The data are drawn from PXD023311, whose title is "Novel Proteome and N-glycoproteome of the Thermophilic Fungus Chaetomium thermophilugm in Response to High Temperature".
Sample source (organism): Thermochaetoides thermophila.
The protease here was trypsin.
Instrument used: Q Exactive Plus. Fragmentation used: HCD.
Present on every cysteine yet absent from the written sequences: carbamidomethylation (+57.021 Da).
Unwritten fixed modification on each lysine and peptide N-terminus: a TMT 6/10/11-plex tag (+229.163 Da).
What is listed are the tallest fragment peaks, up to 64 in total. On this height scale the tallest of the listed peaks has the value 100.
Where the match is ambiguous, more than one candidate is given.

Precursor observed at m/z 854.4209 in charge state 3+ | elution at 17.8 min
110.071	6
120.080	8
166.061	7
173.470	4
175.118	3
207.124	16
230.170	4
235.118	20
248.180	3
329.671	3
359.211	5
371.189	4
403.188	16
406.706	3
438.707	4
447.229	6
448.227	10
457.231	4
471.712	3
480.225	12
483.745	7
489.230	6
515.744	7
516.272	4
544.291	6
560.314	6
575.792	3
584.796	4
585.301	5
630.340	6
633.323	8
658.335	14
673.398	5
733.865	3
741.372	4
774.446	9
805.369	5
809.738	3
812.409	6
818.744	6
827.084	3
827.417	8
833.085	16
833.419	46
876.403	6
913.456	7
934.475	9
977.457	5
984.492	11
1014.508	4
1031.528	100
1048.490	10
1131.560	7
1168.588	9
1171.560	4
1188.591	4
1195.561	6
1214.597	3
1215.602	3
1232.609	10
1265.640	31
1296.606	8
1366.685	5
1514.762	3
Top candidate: EANNM[+15.9949]ATAFTPHPCTIIGQSR
Estimated confidence: secure
Modified residues: oxidation on M5
Molecular formula: C105[13C]4H174N31[15N]O35S2
Mass error: +1.7 ppm
Explained intensity: 77%
Cleavages seen: 17 of 20
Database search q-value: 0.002
Organism: Chaetomium thermophilum
Measured neutral mass: 2560.241 Da
Specificity: one end was not made by the enzyme
Stretches of unproven order: A2-N3, G18-S20
Marked peaks: 110.071 (immonium H); 120.080 (immonium F); 175.118 (y1); 207.124 (int. PH-CO); 230.170 (cleaved tag); 235.118 (int. PH); 359.211 (b1); 447.229 (y4); 516.272 (y9^2); 544.291 (b3); 560.314 (y5); 575.792 (y10-H2O^2); 584.796 (y10^2); 585.301 (int. PCTII); 630.340 (a4); 633.323 (y11^2); 658.335 (b4); 673.398 (y6); 741.372 (b5-CH4SO); 774.446 (y7); 805.369 (b5); 812.409 (b6-CH4SO); 833.085 (p-CH4SO^3); 833.419 (p-CH4SO^3 13C); 876.403 (b6); 913.456 (b7-CH4SO); 934.475 (y8); 977.457 (b7); 984.492 (b8-CH4SO); 1014.508 (y9-NH3); 1031.528 (y9); 1048.490 (b8); 1131.560 (b9-CH4SO); 1168.588 (y10); 1195.561 (b9); 1232.609 (b10-CH4SO); 1265.640 (y11); 1296.606 (b10); 1366.685 (y12)